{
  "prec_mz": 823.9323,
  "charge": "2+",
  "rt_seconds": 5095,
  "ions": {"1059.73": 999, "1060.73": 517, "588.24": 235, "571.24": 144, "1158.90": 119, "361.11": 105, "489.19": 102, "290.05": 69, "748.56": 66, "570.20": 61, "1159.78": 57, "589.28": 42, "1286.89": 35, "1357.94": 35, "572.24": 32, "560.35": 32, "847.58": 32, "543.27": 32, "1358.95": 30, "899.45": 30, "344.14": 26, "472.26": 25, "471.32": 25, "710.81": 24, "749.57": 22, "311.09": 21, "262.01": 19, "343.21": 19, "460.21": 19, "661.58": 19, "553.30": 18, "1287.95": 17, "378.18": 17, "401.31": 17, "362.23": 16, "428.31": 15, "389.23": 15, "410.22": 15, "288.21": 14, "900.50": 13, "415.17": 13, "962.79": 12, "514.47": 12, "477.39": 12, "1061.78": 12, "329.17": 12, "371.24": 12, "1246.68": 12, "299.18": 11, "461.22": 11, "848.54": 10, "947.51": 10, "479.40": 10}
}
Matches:
- C(+57.02)EAQVPDVSFLLLR (confidence 99%)
Calculated monoisotopic mass: 1645.8498 Da; Error: +0.2 ppm; Bonds covered: 6 of 13; Neutral mass: 1645.850 Da
What each peak is:
mz,ion
290.05,b2
344.14,b3-17
361.11,b3
362.23,b3 13C
471.32,b4-18
472.26,b4-17
489.19,b4
560.35,a5
570.20,b5-18
571.24,b5-17
572.24,b5-17 13C
588.24,b5
589.28,b5 13C
748.56,y6
749.57,y6 13C
847.58,y7
848.54,y7 13C
899.45,b8
900.50,b8 13C
1059.73,y9
1060.73,y9 13C
1158.90,y10
1159.78,y10 13C
1286.89,y11
1287.95,y11 13C
1357.94,y12
1358.95,y12 13C

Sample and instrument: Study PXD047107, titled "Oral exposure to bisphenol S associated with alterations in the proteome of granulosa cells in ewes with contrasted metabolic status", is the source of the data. The sample was obtained from Ovis aries. Experimental condition: strain: Ile-de-France; material: granulosa cells from preovulatory follicles; fraction: gel band 1. For digestion, trypsin was used. The spectra were recorded on LTQ Orbitrap Velos. Fragment masses are of low resolution, good to about 0.5 m/z.